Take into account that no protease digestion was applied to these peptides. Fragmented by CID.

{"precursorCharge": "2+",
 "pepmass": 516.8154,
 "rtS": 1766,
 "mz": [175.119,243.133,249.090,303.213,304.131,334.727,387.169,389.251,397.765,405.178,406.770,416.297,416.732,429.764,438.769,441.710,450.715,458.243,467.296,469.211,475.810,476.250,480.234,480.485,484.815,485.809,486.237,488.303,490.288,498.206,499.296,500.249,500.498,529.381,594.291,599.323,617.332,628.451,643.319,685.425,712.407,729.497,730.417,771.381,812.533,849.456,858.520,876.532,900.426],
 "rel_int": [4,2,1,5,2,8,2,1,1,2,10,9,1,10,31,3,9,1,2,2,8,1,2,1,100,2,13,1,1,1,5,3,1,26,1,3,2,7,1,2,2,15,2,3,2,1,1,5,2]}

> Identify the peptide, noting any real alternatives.
1. GVM[Oxidation]TVLIKR, probability 0.99

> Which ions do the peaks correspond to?
y1 +R at 175.119, y2 +K at 303.213, y3 +I at 416.297, y4 +L at 529.381, y5 +V at 628.451, y6 +T at 729.497, y7 +M[Oxidation] at 876.532, y7^2 at 438.769, y8^2 +V at 488.303, b3 +GVM[Oxidation] at 304.131, b4 +T at 405.178, b6 +VL at 617.332, b7 +I at 730.417, y7-64 at 812.533, y7-64^2 at 406.770, b4-18 at 387.169, b5-18 at 486.237, b6-18 at 599.323, b7-18 at 712.407, parent-64^2 at 484.815, int. M[Oxidation]T at 249.090

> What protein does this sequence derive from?
Heat shock cognate 71 kDa protein (HSPA8, P11142), residues 408 to 416.